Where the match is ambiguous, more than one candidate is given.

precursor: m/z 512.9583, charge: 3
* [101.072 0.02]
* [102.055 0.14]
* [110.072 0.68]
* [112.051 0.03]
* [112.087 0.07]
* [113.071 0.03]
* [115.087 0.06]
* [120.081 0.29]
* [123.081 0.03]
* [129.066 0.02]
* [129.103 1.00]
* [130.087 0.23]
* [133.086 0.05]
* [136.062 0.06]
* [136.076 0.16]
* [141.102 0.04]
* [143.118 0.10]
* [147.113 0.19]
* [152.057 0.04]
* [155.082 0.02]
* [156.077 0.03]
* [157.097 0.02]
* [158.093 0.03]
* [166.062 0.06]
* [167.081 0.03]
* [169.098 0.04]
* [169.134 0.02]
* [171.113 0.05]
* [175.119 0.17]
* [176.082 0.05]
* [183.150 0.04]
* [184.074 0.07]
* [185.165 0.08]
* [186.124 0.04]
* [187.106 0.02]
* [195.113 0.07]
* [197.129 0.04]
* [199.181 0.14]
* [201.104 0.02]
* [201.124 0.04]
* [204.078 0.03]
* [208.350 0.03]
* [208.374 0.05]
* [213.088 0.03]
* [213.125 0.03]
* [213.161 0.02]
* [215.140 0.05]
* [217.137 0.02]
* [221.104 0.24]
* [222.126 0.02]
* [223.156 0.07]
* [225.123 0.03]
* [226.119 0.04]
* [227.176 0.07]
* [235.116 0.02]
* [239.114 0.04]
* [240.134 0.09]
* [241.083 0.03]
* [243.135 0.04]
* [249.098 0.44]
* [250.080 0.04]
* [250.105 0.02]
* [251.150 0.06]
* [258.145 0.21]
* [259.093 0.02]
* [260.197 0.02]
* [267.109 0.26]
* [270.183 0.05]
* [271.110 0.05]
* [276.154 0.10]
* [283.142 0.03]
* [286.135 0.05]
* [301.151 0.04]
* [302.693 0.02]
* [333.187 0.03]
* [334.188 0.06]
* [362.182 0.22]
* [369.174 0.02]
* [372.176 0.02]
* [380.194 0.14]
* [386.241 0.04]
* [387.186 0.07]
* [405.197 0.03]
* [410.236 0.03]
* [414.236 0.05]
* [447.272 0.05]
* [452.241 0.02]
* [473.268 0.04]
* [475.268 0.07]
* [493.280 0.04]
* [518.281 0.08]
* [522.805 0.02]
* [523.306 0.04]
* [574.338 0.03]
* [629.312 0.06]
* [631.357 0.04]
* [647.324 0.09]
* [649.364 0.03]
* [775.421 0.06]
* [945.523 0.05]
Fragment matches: a1 at 102.055 | H immonium at 110.072 | y1-18 at 129.103 | y1-17 at 130.087 | internal GL-28 at 143.118 | y1 at 147.113 | internal VG at 157.097 | internal GL at 171.113 | internal IV-28 at 185.165 | internal II-28 at 199.181 | internal IV at 213.161 | internal EL-28 at 215.140 | internal HI-28 at 223.156 | internal EL-18 at 225.123 | internal II at 227.176 | a2 at 239.114 | internal EE-18 at 241.083 | internal EL at 243.135 | b2-18 at 249.098 | internal HI at 251.150 | y2-18 at 258.145 | internal EE at 259.093 | b2 at 267.109 | internal IVG at 270.183 | y2 at 276.154 | b3-18 at 362.182 | internal ELE at 372.176 | b3 at 380.194 | y3-18 at 387.186 | y3 at 405.197 | y8^2 at 473.268 | b4-18 at 475.268 | b4 at 493.280 | y4 at 518.281 | y9^2 at 522.805 | b5-18 at 574.338 | y5-18 at 629.312 | b11^2 at 631.357 | y5 at 647.324 | b6 at 649.364 | y6 at 775.421 | y8 at 945.523
Likeliest peptide: EHIIVGLKELEEK
Probability: 0.99
Mods: none | Precursor mass error: -1.8 ppm | Backbone bonds with an ion: 11 of 12 | Protein match: Saccharopine dehydrogenase [NAD(+), L-lysine-forming] (lys-4, Q7SFX6) | Location: 70-82 | Residues the ladder does not order: E1-H2

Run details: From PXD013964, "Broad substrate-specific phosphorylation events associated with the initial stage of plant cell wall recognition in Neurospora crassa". The sample material stems from Neurospora crassa. The study asks how Neurospora crassa changes protein phosphorylation in the first minutes after sensing plant cell wall-related sugars. Sucrose-grown wild-type mycelium was starved briefly, then shifted for 2 min to D-galacturonic acid plus L-rhamnose, D-glucose, D-xylose, cellobiose or glucomannodextrins, or kept for 1 h without carbon, with 4 biological replicates. Global proteome and IMAC-enriched phosphoproteome were measured label-free. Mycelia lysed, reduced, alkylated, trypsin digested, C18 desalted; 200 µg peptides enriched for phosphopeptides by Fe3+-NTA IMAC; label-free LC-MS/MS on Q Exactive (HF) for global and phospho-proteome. The digest was prepared with trypsin.